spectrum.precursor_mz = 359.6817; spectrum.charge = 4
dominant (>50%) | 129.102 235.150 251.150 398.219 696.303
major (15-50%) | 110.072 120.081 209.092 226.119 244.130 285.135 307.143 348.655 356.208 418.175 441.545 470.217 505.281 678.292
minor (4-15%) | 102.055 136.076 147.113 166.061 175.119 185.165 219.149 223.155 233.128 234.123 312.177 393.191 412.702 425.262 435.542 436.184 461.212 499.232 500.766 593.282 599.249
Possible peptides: {"LHFVDKPYEC(cam)K": "99%"}
Mods: carbamidomethylation on C10; Chemical formula: C66H98N16O18S; Error: +0.8 ppm; Share of listed intensity explained: 69%; Bonds covered: 10 of 10; From protein: Zinc finger protein 82 homolog (ZFP82, Q8N141); Position in protein: 163-173
What each peak is: 147.113 (y1 +K); 307.143 (y2 +C(cam)); 436.184 (y3 +E); 599.249 (y4 +Y); 696.303 (y5 +P); 348.655 (y5 2+); 412.702 (y6 2+ +K); 470.217 (y7 2+ +D); 593.282 (y9 2+ +FV); 441.545 (y10 3+ +H); 251.150 (b2 +LH); 398.219 (b3 +F); 500.766 (b8 2+); 129.102 (y1-H2O); 418.175 (y3-H2O); 678.292 (y5-H2O); 461.212 (y7-H2O 2+); 223.155 (a2); 244.130 (int DK); 285.135 (int HF); 499.232 (int HFVD); 102.055 (immonium E); 110.072 (immonium H); 120.081 (immonium F); 136.076 (immonium Y)

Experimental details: organism=Homo sapiens. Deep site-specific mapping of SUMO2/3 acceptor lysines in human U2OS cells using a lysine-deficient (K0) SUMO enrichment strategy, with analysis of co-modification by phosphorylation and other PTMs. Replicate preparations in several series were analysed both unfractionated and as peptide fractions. Proteins were proteolysed with trypsin. These are HCD spectra.